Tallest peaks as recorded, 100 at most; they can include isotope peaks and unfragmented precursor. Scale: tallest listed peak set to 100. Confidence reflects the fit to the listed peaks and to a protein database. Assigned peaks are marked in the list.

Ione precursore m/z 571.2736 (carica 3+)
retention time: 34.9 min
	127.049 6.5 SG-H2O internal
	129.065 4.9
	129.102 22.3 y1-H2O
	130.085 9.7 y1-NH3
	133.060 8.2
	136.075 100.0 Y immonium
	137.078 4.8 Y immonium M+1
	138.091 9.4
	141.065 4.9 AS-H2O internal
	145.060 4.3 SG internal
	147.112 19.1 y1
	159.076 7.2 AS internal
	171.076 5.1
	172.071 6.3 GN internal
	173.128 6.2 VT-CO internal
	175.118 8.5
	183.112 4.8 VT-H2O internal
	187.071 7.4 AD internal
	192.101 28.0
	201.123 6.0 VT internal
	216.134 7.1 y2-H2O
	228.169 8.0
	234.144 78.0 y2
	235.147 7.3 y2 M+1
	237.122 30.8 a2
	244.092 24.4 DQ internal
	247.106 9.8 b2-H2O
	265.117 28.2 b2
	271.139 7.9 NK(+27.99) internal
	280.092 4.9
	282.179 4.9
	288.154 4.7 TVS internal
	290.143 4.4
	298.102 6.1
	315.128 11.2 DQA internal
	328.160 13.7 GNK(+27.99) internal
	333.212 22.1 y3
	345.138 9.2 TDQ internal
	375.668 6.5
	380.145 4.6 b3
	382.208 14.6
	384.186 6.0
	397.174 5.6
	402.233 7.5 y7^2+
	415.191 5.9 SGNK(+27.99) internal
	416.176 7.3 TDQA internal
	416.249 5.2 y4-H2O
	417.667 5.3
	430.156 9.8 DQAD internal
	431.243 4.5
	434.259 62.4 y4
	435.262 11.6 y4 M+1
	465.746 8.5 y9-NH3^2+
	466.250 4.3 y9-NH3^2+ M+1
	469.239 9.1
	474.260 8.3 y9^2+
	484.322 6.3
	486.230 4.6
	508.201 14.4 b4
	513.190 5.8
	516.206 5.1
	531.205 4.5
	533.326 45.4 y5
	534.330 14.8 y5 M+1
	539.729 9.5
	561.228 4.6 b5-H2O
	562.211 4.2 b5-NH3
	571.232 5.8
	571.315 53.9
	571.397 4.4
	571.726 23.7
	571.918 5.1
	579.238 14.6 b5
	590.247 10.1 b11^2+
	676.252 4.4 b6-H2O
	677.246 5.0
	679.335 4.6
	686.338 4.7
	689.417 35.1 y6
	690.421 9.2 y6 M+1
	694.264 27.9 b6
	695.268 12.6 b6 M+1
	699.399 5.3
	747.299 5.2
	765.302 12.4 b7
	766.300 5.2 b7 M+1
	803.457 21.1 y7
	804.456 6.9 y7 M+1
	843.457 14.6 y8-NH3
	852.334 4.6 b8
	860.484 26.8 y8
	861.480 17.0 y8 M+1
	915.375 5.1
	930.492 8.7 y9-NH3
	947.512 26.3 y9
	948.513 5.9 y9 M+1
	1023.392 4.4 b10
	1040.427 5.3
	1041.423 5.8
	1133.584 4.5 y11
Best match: YTDQADASGNK(+27.99)VTVSK
Confidence: 90%
Chemical formula: C71H114N20O29; Monoisotopic mass: 1710.8061 Da; Error: -4.1 ppm; Share of listed intensity explained: 75%; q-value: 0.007; Observed mass: 1710.799 Da; Stretches of unproven order: Y1-T2

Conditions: This one is from Nitrososphaera viennensis EN76. Sample conditions: strain: EN76; material: membrane protein complex (ammonia monooxygenase band); treatment: DSSO cross-linking; medium: freshwater medium with ammonium chloride and pyruvate, continuous culture; extract: DDM membrane extract, BN-PAGE band 7. Protease: trypsin. How were the spectra acquired? On Q Exactive HF, using HCD.